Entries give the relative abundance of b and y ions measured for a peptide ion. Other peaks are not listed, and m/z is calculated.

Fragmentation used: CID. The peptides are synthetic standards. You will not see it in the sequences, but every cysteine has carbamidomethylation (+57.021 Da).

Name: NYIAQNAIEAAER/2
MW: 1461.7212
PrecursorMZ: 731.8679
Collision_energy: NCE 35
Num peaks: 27
278.114 158 b2
304.162 105 y2
375.199 149 y3
380.203 1 y7++
391.198 440 b3
437.225 6 y8++
446.236 239 y4
462.235 117 b4
501.254 24 y9++
536.773 10 y10++
575.278 364 y5
590.293 94 b5
593.315 171 y11++
674.846 70 y12++
688.362 269 y6
704.336 79 b6
759.400 215 y7
775.373 96 b7
873.442 361 y8
888.457 148 b8
1001.501 371 y9
1017.500 122 b9
1072.538 999 y10
1088.537 95 b10
1159.574 96 b11
1185.622 345 y11
1288.617 47 b12

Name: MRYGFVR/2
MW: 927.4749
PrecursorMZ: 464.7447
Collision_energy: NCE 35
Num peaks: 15
175.119 393 y1
274.187 37 y2
288.149 199 b2
321.174 2 y5++
328.155 9 b5++
377.689 8 b6++
399.224 101 y6++
421.256 50 y3
451.212 27 b3
478.277 241 y4
508.234 37 b4
641.341 999 y5
655.302 377 b5
754.370 659 b6
797.442 4 y6

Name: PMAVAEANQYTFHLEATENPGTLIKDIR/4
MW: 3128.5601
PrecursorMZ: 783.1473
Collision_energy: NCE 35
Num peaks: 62
229.101 96 b2
253.169 9 y6+++
266.166 4 y4++
288.203 999 y2
300.138 242 b3
305.859 3 y8+++
338.210 1 y9+++
379.250 4 y6++
399.206 277 b4
403.230 42 y3
419.238 12 y11+++
429.774 5 y7++
452.921 6 y12+++
458.285 14 y8++
470.243 182 b5
506.811 134 y9++
519.614 4 y14+++
531.325 75 y4
557.309 7 y15+++
563.833 120 y10++
599.286 159 b6
602.995 82 y16+++
628.354 69 y11++
644.409 96 y5
670.323 171 b7
678.878 130 y12++
685.701 180 y18+++
714.396 195 y13++
730.835 154 b13++
740.055 279 y19+++
757.493 130 y6
820.755 438 y21+++
851.898 193 b15++
858.541 63 y7
903.989 190 y16++
909.786 33 b25+++
915.562 82 y8
937.941 50 b17++
944.151 714 y25+++
977.523 149 y17++
985.823 35 b27+++
1002.462 110 b18++
1011.510 272 y27+++
1012.615 246 y9
1028.047 191 y18++
1075.488 75 b10
1108.010 19 b20++
1126.658 57 y10
1136.521 24 b21++
1173.608 80 y20++
1176.535 39 b11
1230.630 151 y21++
1255.700 20 y11
1300.129 75 b24++
1323.604 18 b12
1356.748 3 y12
1427.785 9 y13
1460.663 3 b13
1478.231 5 b27++
1573.747 2 b14
1702.789 3 b15
1773.827 2 b16

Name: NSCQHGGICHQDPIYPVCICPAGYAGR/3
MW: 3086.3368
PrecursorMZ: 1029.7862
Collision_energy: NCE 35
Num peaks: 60
303.178 5 y3
314.119 3 b5++
346.180 13 y7++
371.140 8 b7++
426.195 32 y8++
466.241 21 y4
490.171 16 b4
523.262 33 y5
576.227 28 b10++
594.299 15 y6
612.287 28 y11++
627.230 55 b5
640.256 99 b11++
660.813 96 y12++
684.252 30 b6
691.352 217 y7
697.770 488 b12++
741.273 25 b7
742.345 191 y13++
746.296 65 b13++
802.838 423 b14++
847.413 162 y15++
851.383 293 y8
854.357 62 b8
884.370 999 b15++
904.927 51 y16++
932.896 69 b16++
964.467 130 y9
968.956 46 y17++
982.431 165 b17++
1014.388 84 b9
1062.446 68 b18++
1117.501 52 y19++
1118.988 94 b19++
1124.498 193 y10
1151.447 59 b10
1199.003 110 b20++
1202.553 31 y21++
1223.566 65 y11
1231.064 82 y22++
1247.530 20 b21++
1279.505 74 b11
1283.048 34 b22++
1299.594 83 y23++
1311.559 18 b23++
1320.619 964 y12
1363.623 8 y24++
1393.091 67 b24++
1394.532 284 b12
1428.609 45 b25++
1443.638 19 y25++
1483.682 279 y13
1487.154 18 y26++
1596.766 18 y14
1604.669 68 b14
1693.819 222 y15
1767.733 65 b15
1808.846 33 y16
1936.904 6 y17
1963.854 8 b17

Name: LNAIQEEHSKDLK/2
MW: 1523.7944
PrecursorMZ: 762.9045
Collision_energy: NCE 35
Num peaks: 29
228.134 93 b2
260.197 297 y2
299.171 274 b3
364.208 7 y6++
375.224 179 y3
412.255 68 b4
468.233 41 b8++
503.319 118 y4
540.314 50 b5
557.280 54 y9++
590.351 173 y5
613.822 191 y10++
633.310 399 b11++
649.341 514 y11++
669.357 68 b6
689.852 610 b12++
706.362 210 y12++
727.410 415 y6
798.399 39 b7
856.452 237 y7
935.458 151 b8
985.495 338 y8
1022.490 125 b9
1113.553 348 y9
1150.585 317 b10
1226.638 99 y10
1265.612 999 b11
1297.675 68 y11
1378.696 233 b12

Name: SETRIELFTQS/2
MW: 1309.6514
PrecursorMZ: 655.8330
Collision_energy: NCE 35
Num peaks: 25
217.082 35 b2
234.108 65 y2
318.130 50 b3
335.156 280 y3
358.682 2 b6++
415.224 2 b7++
474.231 43 b4
482.225 256 y4
488.759 60 b8++
497.272 2 y8++
539.282 146 b9++
547.796 75 y9++
587.315 65 b5
595.309 183 y5
603.312 724 b10++
612.317 6 y10++
716.357 267 b6
724.351 34 y6
829.441 551 b7
837.435 20 y7
976.510 999 b8
993.536 7 y8
1077.557 295 b9
1094.584 22 y9
1205.616 3 b10

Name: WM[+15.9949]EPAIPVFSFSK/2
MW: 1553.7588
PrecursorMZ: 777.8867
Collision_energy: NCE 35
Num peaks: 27
234.145 5 y2
334.122 223 b2
381.213 25 y3
406.221 13 y7++
463.165 209 b3
468.245 80 y4
498.282 11 y9++
546.808 31 y10++
560.217 30 b4
611.329 21 y11++
615.314 148 y5
631.254 64 b5
684.847 106 y12++
714.382 78 y6
744.339 526 b6
811.435 999 y7
841.391 11 b7
924.519 104 y8
940.460 60 b8
995.556 45 y9
1087.528 46 b9
1092.609 963 y10
1174.560 19 b10
1221.651 608 y11
1321.629 24 b11
1368.687 18 y12
1408.661 14 b12

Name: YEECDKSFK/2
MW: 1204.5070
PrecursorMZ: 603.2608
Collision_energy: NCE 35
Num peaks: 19
255.158 5 y4++
293.113 322 b2
294.181 96 y2
381.213 198 y3
392.687 25 y6++
422.156 93 b3
457.208 324 y7++
509.308 456 y4
521.729 186 y8++
530.208 22 b8++
582.186 115 b4
624.335 97 y5
697.213 304 b5
784.366 347 y6
825.308 64 b6
912.340 72 b7
913.408 999 y7
1042.451 121 y8
1059.409 198 b8